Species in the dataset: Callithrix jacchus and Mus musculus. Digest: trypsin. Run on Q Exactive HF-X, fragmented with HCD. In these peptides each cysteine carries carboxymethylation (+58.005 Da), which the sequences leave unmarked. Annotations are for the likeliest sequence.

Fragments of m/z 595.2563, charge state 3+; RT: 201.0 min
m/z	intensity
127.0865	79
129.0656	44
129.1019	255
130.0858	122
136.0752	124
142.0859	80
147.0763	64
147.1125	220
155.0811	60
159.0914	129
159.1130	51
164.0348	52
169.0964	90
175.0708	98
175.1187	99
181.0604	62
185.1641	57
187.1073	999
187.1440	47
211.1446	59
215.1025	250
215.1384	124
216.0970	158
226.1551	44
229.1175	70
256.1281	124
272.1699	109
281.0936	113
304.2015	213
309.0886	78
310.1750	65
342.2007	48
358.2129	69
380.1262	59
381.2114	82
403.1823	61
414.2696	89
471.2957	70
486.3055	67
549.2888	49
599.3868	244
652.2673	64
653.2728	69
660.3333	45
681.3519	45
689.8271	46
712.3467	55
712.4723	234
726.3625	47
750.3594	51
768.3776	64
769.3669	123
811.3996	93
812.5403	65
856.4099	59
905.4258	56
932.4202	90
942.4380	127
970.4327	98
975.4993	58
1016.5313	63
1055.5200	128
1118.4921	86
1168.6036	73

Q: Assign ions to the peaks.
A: 147.11 [y1]; 159.11 [y3++]; 414.27 [y4]; 712.35 [y6]; 769.37 [y7]; 932.42 [y8]; 1118.49 [y9]; 216.10 [b2]; 129.10 [y1-H2O]; 130.09 [y1-NH3]; 136.08 [Imm-Y]; 159.09 [Imm-W]

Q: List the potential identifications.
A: SQCFAAWYGHCPGLK
Posterior probability: 0.99

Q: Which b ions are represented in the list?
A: b2.